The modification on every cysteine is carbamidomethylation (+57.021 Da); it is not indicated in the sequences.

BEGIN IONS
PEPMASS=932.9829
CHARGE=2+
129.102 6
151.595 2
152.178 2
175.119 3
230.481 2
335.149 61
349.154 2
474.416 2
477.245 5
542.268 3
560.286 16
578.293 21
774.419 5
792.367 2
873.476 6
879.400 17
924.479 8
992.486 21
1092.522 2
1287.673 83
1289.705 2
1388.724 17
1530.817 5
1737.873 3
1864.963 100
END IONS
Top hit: KGGSFTPVVISASAIDCR [0.90]
Mods: only the fixed ones | Formula: C80H133N23O26S | Protein's organism: Nitrososphaera viennensis
Explained peaks:
| m/z | ion |
|---|---|
| 175.119 | y1 |
| 335.149 | y2 |
| 477.245 | b5 |
| 560.286 | b6-H2O |
| 578.293 | b6 |
| 774.419 | b8 |
| 792.367 | y7 |
| 873.476 | b9 |
| 879.400 | y8 |
| 924.479 | parent-NH3^2 |
| 992.486 | y9 |
| 1287.673 | y12 |
| 1388.724 | y13 |
| 1530.817 | b16 |
| 1864.963 | parent |

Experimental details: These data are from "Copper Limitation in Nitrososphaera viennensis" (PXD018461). The sample was prepared from Nitrososphaera viennensis EN76. The proteins were cleaved with trypsin. Note that the instrument was Q Exactive Plus. Where isotope peaks gave a fragment's charge, it was converted to its singly charged m/z.